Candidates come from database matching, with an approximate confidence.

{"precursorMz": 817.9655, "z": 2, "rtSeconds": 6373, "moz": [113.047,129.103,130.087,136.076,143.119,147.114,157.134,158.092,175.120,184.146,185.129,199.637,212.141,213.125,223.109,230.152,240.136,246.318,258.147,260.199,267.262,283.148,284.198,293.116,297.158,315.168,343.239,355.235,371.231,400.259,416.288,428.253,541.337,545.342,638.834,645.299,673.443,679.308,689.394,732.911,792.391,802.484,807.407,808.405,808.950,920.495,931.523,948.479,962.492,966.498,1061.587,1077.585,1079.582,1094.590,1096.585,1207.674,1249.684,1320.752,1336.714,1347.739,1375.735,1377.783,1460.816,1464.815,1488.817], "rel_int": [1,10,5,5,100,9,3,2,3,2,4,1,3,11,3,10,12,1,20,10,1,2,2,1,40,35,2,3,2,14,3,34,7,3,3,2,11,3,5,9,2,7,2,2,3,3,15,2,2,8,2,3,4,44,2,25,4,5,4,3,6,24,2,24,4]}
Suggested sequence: (+57.02)-ISGLIYEETRGVLK
Assignment confidence: medium
Alternative assignments: none in contention
Assignments:
129.103 → y1-18
130.087 → y1-17
136.076 → imm. Y
143.119 → a1
147.114 → y1
230.152 → a2
240.136 → b2-18
258.147 → b2
260.199 → y2
284.198 → int. GLI
293.116 → int. YE
297.158 → b3-18
315.168 → b3
371.231 → int. SGLI
400.259 → a4
416.288 → y4
428.253 → b4
541.337 → b5
638.834 → b11^2
673.443 → y6
689.394 → y12^2
732.911 → y13^2
802.484 → y7
931.523 → y8
962.492 → b8
1094.590 → y9
1207.674 → y10
1320.752 → y11
1347.739 → a12
1375.735 → b12
1377.783 → y12
1460.816 → a13
1464.815 → y13
1488.817 → b13

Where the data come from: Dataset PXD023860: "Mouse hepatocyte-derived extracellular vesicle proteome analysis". The specimen is from Mus musculus. The peptides come from proteins digested with trypsin. Spectra were acquired on Q Exactive.